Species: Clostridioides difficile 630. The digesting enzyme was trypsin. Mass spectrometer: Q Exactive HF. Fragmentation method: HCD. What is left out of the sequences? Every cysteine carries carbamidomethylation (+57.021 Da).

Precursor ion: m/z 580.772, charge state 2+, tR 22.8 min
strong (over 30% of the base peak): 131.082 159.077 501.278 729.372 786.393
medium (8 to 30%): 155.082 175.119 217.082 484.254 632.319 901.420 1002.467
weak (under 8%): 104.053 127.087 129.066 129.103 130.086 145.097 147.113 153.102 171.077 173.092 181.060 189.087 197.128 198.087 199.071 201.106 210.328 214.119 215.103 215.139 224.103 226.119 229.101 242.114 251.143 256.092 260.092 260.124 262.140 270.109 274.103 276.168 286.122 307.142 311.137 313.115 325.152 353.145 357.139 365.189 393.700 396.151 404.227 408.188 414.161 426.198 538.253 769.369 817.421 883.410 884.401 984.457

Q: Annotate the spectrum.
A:
imm. M: 104.05
int. GP-CO: 127.09
a2: 131.08
int. AT-CO: 145.10
int. GP: 155.08
b2: 159.08
int. AT: 173.09
y1: 175.12
int. TD-CO: 189.09
int. TD-H2O: 199.07
int. PM-CO: 201.11
int. TD: 217.08
int. PQ: 226.12
int. PM: 229.10
b3-H2O: 242.11
int. TDG-H2O: 256.09
b3: 260.12
int. DGP: 270.11
int. TDG: 274.10
y2: 276.17
int. GPM: 286.12
b4-H2O: 357.14
y6++: 365.19
y7++: 393.70
y3: 404.23
b5-H2O: 414.16
y4-NH3: 484.25
y4: 501.28
y5: 632.32
y6: 729.37
y7-NH3: 769.37
y7: 786.39
y8-H2O: 883.41
y8-NH3: 884.40
y8: 901.42
y9-H2O: 984.46
y9: 1002.47

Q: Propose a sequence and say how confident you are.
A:
  SATDGPMPQTR (prob. 99%)

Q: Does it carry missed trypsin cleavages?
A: No site was missed.

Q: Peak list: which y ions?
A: y1, y2, y3, y4, y5, y6, y7, y8 and y9.

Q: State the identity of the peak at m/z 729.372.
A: m/z 729.372 is labelled y6, which refers to the last 6 residues (PMPQTR), charge 1+.

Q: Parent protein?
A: Elongation factor Tu (tuf1, Q18CE4), residues 108 to 118.